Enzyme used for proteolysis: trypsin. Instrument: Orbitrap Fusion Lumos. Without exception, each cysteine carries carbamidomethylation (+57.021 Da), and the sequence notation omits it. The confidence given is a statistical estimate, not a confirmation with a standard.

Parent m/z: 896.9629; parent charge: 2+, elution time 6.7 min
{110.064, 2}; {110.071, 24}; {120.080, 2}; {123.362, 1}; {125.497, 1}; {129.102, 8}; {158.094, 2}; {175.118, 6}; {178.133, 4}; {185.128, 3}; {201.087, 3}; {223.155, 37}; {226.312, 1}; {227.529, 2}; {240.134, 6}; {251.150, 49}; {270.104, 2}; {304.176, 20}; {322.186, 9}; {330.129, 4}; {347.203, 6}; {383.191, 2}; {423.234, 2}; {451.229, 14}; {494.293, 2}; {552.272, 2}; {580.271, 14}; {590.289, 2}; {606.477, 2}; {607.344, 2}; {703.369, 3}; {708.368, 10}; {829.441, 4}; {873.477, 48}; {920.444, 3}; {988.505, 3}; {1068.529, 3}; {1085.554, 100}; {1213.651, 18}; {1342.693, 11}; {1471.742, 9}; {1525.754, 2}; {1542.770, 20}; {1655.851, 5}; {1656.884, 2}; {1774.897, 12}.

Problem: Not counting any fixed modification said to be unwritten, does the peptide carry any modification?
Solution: No.

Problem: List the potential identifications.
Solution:
1. HLAEEKPDGLINEATR, probability 99%

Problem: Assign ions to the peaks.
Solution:
175.118,y1+
347.203,y3+
590.289,y5+
703.369,y6+
873.477,y8+
988.505,y9+
1085.554,y10+
1213.651,y11+
1342.693,y12+
1471.742,y13+
1542.770,y14+
1655.851,y15+
251.150,b2+
322.186,b3+
451.229,b4+
580.271,b5+
708.368,b6+
920.444,b8+
158.094,y1-NH3+
1068.529,y10-NH3+
1525.754,y14-NH3+
304.176,b3-H2O+
223.155,a2+
423.234,a4+
552.272,a5+
185.128,int(LA)
201.087,int(AE)
330.129,int(AEE)
383.191,int(PDGL)
110.071,imm. H

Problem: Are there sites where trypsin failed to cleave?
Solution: Count: 0.

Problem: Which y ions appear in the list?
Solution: y1, y3, y5, y6, y8, y9, y10, y11, y12, y13, y14 and y15.

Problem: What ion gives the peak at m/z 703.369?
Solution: m/z 703.369 corresponds to y6+, i.e. the last 6 residues (INEATR), charge 1+.